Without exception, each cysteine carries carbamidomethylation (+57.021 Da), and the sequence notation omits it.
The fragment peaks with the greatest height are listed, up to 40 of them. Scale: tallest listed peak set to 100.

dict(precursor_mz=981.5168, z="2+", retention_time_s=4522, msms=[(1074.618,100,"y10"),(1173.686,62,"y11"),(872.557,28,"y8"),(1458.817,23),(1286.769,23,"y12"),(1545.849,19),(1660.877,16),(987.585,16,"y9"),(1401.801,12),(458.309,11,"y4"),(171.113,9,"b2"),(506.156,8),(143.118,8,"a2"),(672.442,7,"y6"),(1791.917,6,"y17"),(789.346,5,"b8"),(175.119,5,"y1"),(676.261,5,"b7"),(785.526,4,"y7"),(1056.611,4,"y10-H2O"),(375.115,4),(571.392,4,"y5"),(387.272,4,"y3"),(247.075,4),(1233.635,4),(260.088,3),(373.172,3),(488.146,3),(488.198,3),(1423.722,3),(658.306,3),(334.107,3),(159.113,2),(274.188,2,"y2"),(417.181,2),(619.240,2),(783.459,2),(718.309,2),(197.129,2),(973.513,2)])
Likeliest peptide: AVM[+15.9949]DS[+27.9949]GALVSDSLTIALVR (85%)
PTMs: oxidation on M3 and formylation on S5; Elemental formula: C83H144N22O30S; Calculated monoisotopic mass: 1961.0139 Da; Mass error: +2.6 ppm; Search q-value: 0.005

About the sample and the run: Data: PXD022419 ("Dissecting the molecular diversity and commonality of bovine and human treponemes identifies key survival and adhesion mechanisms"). Sample conditions: organism: Treponema phagedenis; material: cell pellet. The protease here was trypsin. Instrument: Q Exactive.